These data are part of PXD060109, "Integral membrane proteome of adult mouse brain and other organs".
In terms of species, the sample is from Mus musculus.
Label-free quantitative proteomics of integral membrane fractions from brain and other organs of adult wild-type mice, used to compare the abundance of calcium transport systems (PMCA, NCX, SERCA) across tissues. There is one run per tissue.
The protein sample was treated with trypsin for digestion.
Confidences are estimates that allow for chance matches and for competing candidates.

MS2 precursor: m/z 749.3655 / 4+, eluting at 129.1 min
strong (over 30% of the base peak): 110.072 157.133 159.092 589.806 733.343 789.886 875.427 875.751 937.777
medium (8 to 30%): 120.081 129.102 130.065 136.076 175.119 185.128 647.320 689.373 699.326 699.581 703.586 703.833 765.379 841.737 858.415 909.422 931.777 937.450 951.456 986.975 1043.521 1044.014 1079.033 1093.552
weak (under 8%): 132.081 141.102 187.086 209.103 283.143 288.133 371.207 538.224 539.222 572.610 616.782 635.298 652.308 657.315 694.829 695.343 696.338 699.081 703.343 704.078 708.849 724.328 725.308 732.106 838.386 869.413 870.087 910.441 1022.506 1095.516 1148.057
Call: ALWTNDHALAWHLGDDFRADSVAWAR
How sure: 0.99
Other possibilities: none close
Theoretical neutral mass: 2993.4321 Da; Mass error: +0.3 ppm; Intensity explained: 72%; Bonds covered: 15 of 25; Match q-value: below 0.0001; From protein: Sushi domain-containing protein 2 (Susd2, Q9DBX3); Observed mass: 2993.433 Da
Peak identities:
175.119	y1 +R
689.373	y6
875.427	y8 +AD
589.806	y10++ +FR
647.320	y11++ +D
733.343	y13++ +GD
789.886	y14++ +L
858.415	y15++ +H
572.610	y15+++
951.456	y16++ +W
986.975	y17++ +A
1043.521	y18++ +L
1079.033	y19++ +A
841.737	y22+++ +NDH
937.450	y24+++ +WT
185.128	b2 +AL
371.207	b3 +W
838.386	b7
909.422	b8 +A
1022.506	b9 +L
1093.552	b10 +A
708.849	b12++ +WH
765.379	b13++ +L
157.133	a2
209.103	internal HA
288.133	internal WT
110.072	imm. H
120.081	imm. F
159.092	imm. W
937.777	y24+++ M+1
1044.014	y18++ M+1